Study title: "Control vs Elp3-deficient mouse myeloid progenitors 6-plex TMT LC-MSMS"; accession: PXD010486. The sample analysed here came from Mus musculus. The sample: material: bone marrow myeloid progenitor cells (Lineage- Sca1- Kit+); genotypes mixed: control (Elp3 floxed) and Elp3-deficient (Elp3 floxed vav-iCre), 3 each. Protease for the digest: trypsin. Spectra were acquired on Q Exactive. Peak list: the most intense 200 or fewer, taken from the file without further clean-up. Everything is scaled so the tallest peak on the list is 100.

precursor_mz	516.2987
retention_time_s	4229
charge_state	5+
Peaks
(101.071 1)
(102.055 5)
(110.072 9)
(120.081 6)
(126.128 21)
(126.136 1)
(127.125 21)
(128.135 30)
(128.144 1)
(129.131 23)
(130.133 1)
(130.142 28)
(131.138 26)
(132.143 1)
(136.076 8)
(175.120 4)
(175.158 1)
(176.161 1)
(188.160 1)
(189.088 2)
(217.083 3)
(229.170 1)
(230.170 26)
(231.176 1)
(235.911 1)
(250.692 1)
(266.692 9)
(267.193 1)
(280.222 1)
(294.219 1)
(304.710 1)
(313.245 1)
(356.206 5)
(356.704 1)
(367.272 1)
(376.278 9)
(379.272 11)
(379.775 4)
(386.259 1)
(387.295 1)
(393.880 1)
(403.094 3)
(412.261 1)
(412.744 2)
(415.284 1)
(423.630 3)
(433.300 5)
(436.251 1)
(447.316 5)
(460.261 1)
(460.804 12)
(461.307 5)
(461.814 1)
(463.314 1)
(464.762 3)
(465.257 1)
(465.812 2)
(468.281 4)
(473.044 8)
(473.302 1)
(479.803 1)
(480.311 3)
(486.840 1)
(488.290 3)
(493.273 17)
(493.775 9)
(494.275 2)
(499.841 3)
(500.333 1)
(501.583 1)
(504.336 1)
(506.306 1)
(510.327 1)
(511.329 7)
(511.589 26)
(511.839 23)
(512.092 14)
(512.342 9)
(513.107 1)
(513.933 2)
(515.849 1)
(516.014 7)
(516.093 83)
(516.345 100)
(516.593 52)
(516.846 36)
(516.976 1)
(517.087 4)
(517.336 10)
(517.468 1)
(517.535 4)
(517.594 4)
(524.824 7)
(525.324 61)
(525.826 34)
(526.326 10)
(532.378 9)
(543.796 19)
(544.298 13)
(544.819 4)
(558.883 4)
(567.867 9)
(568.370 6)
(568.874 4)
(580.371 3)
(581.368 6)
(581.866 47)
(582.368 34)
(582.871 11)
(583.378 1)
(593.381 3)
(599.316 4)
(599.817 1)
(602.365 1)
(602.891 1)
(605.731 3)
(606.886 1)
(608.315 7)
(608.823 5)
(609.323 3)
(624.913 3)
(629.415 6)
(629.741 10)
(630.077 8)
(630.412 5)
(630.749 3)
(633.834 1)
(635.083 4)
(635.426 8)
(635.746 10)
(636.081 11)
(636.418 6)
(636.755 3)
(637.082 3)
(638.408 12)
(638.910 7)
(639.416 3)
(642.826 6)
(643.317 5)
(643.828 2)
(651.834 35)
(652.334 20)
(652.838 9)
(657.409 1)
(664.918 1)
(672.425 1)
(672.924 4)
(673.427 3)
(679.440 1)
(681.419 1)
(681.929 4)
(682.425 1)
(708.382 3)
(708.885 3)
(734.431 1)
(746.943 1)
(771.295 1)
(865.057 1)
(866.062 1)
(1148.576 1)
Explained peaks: immonium E at 102.055, immonium H at 110.072, reporter at 126.128, reporter at 126.136, reporter at 127.125, reporter at 128.135, reporter at 129.131, reporter at 130.133, reporter at 130.142, reporter at 131.138, reporter isotope at 132.143, immonium Y at 136.076, y_1 at 175.120, SE-CO internal at 189.088, SE internal at 217.083, whole tag at 230.170, whole tag isotope at 231.176, y_2++ at 266.692, y_2++ isotope at 267.193, b_3++ at 379.272, b_3++ isotope at 379.775, y_5++ at 436.251, b_4++ at 460.804, b_4++ isotope at 461.307, y_6++ at 464.762, y_7++ at 493.273, y_7++ isotope at 493.775, y_7++ 2nd isotope at 494.275, b_5++ at 525.324, b_5++ isotope at 525.826, b_5++ 2nd isotope at 526.326, y_2 at 532.378, y_8++ at 543.796, y_8++ isotope at 544.298, b_6++ at 581.866, b_6++ isotope at 582.368, b_6++ 2nd isotope at 582.871, b_6++ 3rd isotope at 583.378, y_9-H2O++ at 599.316, y_9-H2O++ isotope at 599.817, y_9++ at 608.315, y_9++ isotope at 608.823, y_9++ 2nd isotope at 609.323, b_7++ at 638.408, b_7++ isotope at 638.910, b_7++ 2nd isotope at 639.416, y_10-H2O++ at 642.826, y_10-NH3++ at 643.317, y_10++ at 651.834, y_10++ isotope at 652.334, y_10++ 2nd isotope at 652.838, b_8-H2O++ at 672.924, b_8-H2O++ isotope at 673.427, b_8++ at 681.929, b_8++ isotope at 682.425, y_11++ at 708.382, y_11++ isotope at 708.885
Sequences that fit:
1) (+229.16)-GLK(+229.16)YELISETGGSHDK(+229.16)R, 0.99
Mods: a TMT 6/10/11-plex tag on the N-terminus, a TMT 6/10/11-plex tag on K3 and a TMT 6/10/11-plex tag on K16
Formula: C105[13C]12H192N27[15N]3O34
Calculated monoisotopic mass: 2576.4531 Da
Explained intensity: 51%
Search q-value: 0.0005
Neutral mass: 2576.457 Da
Residues whose order the peaks leave open: G1-K3, S13-D15